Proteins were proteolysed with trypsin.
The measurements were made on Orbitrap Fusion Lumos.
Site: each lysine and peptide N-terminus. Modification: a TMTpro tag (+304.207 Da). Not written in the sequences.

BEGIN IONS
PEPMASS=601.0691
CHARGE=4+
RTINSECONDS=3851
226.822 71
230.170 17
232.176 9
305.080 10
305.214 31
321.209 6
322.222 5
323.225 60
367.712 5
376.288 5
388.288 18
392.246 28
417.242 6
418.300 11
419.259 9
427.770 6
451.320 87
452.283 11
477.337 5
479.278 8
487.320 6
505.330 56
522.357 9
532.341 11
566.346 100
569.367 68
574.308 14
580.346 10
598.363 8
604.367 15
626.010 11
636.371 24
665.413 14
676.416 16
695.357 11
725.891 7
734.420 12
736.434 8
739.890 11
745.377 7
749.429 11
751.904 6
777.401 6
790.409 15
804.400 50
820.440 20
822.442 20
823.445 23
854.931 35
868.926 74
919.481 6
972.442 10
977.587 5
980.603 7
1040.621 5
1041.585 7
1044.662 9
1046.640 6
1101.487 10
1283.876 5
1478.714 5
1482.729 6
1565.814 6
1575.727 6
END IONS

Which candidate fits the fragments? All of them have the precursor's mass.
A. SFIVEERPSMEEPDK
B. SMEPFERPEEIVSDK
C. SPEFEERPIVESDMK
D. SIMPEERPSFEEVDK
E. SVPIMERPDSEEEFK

Choice D (SIMPEERPSFEEVDK). b and y ions matched to peaks: 3 for A, 3 for B, 3 for C, 10 for D and 2 for E.

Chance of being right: 99%
Fragment ions: y1 451.320, y2 566.346, y3 665.413, b1 392.246, b2 505.330, b3 636.371, b7++ 574.308, b10++ 739.890, b11++ 804.400, b12++ 868.926, b2-H2O 487.320, a2 477.337, tag ion 305.214